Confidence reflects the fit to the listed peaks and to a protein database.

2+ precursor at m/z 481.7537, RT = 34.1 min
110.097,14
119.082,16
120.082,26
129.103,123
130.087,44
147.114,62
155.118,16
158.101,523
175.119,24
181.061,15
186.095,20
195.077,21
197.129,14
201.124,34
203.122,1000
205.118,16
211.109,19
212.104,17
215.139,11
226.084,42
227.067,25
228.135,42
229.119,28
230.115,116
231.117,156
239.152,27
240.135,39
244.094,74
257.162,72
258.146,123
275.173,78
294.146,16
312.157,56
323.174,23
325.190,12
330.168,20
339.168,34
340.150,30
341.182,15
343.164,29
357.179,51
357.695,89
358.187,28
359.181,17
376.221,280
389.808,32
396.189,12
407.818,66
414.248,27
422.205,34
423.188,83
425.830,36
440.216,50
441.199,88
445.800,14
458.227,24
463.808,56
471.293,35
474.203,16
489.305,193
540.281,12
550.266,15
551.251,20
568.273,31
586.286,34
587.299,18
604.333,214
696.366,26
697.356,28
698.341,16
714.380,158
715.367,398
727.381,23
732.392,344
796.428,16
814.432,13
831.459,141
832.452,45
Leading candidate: MVQDITQK
Reliability: 99%
Elemental formula: C40H71N11O14S
Precursor mass error: +2.7 ppm
Intensity explained: 70%
Neutral mass: 961.493 Da
Matched peaks:
147.114	y1
275.173	y2
376.221	y3
489.305	y4
604.333	y5
732.392	y6
831.459	y7
231.117	b2
359.181	b3
474.203	b4
129.103	y1-H2O
130.087	y1-NH3
257.162	y2-H2O
258.146	y2-NH3
471.293	y4-H2O
714.380	y6-H2O
715.367	y6-NH3
357.695	y6-H2O++
358.187	y6-NH3++
814.432	y7-NH3
203.122	a2
197.129	internal IT-H2O
201.124	internal DI-CO
212.104	internal TQ-H2O
215.139	internal IT
228.135	internal VQ
229.119	internal DI
230.115	internal TQ
244.094	internal QD
312.157	internal DIT-H2O
330.168	internal DIT
343.164	internal VQD
357.179	internal QDI
458.227	internal QDIT

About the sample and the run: Derived from Homo sapiens. Fragmentation | HCD.